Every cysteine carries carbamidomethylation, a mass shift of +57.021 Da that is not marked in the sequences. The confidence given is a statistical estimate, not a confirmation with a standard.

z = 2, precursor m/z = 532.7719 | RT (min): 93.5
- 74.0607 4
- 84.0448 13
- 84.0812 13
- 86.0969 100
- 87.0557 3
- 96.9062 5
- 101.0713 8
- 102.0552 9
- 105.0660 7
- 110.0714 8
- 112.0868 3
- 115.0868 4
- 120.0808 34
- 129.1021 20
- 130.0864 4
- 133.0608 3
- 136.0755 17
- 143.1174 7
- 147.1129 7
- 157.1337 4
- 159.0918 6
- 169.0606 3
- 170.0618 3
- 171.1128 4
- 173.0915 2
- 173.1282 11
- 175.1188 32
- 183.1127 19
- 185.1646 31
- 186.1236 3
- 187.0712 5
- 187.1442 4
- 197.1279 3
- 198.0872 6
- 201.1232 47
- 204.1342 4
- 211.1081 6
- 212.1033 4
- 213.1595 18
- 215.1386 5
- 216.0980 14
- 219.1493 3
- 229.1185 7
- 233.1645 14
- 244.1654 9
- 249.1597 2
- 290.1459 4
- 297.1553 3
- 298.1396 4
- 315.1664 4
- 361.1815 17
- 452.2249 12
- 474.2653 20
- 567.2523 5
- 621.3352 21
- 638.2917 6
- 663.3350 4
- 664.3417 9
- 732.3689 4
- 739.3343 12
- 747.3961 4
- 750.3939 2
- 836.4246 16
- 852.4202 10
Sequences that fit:
#1 EVSQFLADR (99%)
Formula: C46H73N13O16 | Calculated monoisotopic mass: 1063.5298 Da | Precursor error: -0.5 ppm | Explained intensity: 54% | Cleavages seen: 6 of 8 | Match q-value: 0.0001 | Neutral mass: 1063.529 Da | Residues the ladder does not order: E1-V2, S3-Q4
Peak assignments: {"immonium L/I": 86.10, "a2": 201.12, "immonium F": 120.08, "y1": 175.12, "y5": 621.34, "y4": 474.27, "y3": 361.18, "y7": 836.42, "internal SQ": 216.10, "immonium E-H2O": 84.04, "a1": 102.06, "immonium Q": 101.07, "b2": 229.12, "b2-H2O": 211.11, "internal SQ-H2O": 198.09, "internal AD": 187.07, "b3-H2O": 298.14, "y2": 290.15, "internal VSQ": 315.17, "y6-NH3": 732.37, "internal VSQ-H2O": 297.16, "immonium R-NH3": 112.09}

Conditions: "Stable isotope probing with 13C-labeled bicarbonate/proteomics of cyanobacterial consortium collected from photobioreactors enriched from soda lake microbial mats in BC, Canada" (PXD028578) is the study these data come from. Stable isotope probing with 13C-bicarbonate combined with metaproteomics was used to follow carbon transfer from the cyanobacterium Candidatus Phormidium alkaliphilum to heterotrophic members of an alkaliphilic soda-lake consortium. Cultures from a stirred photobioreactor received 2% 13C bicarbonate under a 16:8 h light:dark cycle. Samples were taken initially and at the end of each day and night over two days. The sample: organism: cyanobacterial consortium (Candidatus Phormidium alkaliphilum with heterotrophic bacteria); material: cell pellet; treatment: 13C-bicarbonate (2% 13C); setting: stirred photobioreactor, 16:8 h light:dark. Proteins were proteolysed with trypsin. Mass spectrometer: Q Exactive. Fragmentation method: HCD.